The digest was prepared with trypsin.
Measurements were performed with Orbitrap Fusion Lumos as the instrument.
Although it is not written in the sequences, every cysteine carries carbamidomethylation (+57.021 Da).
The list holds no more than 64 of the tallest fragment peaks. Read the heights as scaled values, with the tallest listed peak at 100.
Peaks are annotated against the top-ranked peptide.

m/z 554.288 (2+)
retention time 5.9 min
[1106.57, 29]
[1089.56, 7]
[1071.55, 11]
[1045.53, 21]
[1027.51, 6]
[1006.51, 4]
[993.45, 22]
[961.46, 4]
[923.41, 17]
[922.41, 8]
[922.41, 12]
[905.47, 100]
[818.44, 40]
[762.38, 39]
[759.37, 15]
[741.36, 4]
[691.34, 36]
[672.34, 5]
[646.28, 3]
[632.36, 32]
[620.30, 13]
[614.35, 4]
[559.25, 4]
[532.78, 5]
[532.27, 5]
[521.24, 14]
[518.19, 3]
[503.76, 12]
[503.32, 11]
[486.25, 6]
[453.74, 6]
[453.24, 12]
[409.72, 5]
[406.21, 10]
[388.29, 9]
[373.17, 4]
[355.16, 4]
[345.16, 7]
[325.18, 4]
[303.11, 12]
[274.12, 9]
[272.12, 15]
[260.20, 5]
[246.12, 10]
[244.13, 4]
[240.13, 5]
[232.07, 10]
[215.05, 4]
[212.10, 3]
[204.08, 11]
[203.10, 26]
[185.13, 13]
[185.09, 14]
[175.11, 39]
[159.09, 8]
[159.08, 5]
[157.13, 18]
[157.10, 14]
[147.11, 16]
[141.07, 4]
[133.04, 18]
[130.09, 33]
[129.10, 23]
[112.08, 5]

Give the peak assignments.
y1 +K = 147.11, y2 +L = 260.20, y3 +K = 388.29, y4 +D = 503.32, y5 +E = 632.36, y6 +W = 818.44, y6++ = 409.72, y7 +S = 905.47, y8 +T = 1006.51, y8++ = 503.76, b2 +TT = 203.10, b8 = 961.46, y1-H2O = 129.10, y1-NH3 = 130.09, y5-H2O = 614.35, b2-H2O = 185.09, b3-H2O = 272.12, a2 = 175.11, int(DK) = 244.13, int(SW-CO) = 246.12, int(SW) = 274.12, int(EDK-H2O) = 355.16, int(EDK) = 373.17, int(EDKL) = 486.25, int(SWED) = 518.19, int(WEDK) = 559.25, immonium W = 159.09

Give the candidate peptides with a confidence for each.
TTSWEDKLK
Chance of being right: 0.99

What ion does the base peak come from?
The peak at m/z 905.47 is the ion y7, which here means the last 7 residues (SWEDKLK), charge 1+.